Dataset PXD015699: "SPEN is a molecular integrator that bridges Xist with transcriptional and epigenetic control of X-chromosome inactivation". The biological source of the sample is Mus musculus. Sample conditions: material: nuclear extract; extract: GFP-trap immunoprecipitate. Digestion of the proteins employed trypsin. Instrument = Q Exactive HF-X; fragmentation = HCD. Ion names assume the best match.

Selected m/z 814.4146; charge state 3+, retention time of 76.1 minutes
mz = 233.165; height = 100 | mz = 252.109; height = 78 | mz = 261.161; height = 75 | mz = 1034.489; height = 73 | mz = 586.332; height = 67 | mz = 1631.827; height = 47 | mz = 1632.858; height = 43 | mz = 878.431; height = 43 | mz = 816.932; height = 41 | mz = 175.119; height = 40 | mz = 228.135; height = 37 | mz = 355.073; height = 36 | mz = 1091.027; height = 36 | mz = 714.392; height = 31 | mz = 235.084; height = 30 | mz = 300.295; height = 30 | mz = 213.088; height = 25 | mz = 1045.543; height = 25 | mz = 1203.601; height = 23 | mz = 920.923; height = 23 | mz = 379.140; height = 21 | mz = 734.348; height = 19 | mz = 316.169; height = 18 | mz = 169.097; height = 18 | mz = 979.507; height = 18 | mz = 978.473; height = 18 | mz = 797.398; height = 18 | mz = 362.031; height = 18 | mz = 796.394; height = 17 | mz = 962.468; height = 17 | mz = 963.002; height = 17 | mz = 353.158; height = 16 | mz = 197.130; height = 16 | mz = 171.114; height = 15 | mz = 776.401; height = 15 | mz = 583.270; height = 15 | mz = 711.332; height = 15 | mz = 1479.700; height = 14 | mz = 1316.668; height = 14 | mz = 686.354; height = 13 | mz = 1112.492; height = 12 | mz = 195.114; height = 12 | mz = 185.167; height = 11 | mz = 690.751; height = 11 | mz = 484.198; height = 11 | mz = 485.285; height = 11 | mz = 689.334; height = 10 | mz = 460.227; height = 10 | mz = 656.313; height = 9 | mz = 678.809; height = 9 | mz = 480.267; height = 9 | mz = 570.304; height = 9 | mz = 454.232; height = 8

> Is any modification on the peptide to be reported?
No.

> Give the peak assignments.
734.35 is y6; 1203.60 is y10; 1316.67 is y11; 1631.83 is y14; 979.51 is y17^2; 776.40 is y20^3; 252.11 is b2; 353.16 is b3; 484.20 is b4; 583.27 is b5; 711.33 is b6; 454.23 is b8^2; 978.47 is b9; 235.08 is b2-NH3; 796.39 is b14-NH3^2; 316.17 is int. PAF; 460.23 is int. TMVQ; 686.35 is int. PAFLQE

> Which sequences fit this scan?
NHTMVQVPAFLQELVDRDNSK
P(correct): 0.99